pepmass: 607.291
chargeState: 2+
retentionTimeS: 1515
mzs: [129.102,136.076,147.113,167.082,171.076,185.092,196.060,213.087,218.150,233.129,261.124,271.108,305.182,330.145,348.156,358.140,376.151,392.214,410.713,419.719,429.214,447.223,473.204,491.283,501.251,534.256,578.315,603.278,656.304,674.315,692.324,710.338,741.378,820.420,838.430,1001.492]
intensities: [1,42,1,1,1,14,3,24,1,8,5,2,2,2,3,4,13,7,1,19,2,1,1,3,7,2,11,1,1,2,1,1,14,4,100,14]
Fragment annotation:
- y1-H2O, 129.10
- imm. Y, 136.08
- y1, 147.11
- a2, 185.09
- b2, 213.09
- y2, 218.15
- internal-PY-CO, 233.13
- internal-PY, 261.12
- y3, 305.18
- a3, 348.16
- b3-H2O, 358.14
- b3, 376.15
- y4, 392.21
- y8-H2O^2+, 410.71
- y8^2+, 419.72
- internal-PYSV, 447.22
- b4, 473.20
- y5, 491.28
- y9^2+, 501.25
- internal-PYSVS, 534.26
- y6, 578.32
- y7, 741.38
- y8-H2O, 820.42
- y8, 838.43
- y9, 1001.49
Peptide candidates:
- DPYPYSVSSAK	99%
Mods: none
Cleavages seen: 9 of 10
From protein: Bacterial extracellular solute-binding protein (FEAC_02050, A0A0D8FX36)
Position in protein: 396-406

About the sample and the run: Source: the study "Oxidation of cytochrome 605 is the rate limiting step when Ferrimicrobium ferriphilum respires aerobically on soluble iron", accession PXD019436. Sample organism: Ferrimicrobium acidiphilum DSM 19497. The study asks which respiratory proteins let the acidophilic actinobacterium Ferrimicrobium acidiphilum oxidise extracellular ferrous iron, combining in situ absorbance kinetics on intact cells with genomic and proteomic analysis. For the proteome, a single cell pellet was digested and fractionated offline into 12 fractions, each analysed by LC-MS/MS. Conditions of this sample: strain: DSM 19497; material: cells. Digestion of the proteins employed trypsin. MS/MS on Orbitrap Fusion, fragmentation by HCD.